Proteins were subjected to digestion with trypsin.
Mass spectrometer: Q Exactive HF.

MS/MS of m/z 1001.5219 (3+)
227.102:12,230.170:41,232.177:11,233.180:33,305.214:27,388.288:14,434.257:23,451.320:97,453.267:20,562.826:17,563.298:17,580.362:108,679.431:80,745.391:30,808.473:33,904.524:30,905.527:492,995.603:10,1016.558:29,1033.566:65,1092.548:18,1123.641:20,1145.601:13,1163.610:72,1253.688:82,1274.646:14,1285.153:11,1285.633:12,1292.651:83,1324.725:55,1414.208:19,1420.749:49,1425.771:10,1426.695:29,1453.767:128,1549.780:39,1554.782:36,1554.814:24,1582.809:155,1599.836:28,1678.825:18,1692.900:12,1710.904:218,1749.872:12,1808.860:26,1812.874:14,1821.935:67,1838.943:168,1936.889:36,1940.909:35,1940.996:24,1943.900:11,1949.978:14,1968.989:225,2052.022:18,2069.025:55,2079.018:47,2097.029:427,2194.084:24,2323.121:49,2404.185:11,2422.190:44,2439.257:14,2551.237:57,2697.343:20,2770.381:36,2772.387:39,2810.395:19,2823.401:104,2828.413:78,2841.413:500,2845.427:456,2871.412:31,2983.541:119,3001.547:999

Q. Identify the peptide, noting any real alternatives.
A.
#1 EEK[TMTpro]EEAEEK[TMTpro]EEEPEVEK[TMTpro] - 0.99

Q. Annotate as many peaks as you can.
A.
y1 451.320
y2 580.362
y3 679.431
y4 808.473
y5 905.527
y5^2 453.267
y7 1163.610
y8 1292.651
b9 1710.904
b11 1968.989
y6-18 1016.558
y7-18 1145.601
y8-18 1274.646
b9-18 1692.900
b10-18 1821.935
a11 1940.996
whole tag 305.214

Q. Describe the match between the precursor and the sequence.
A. Theory gives m/z 1001.5218; the error is then +0.1 ppm.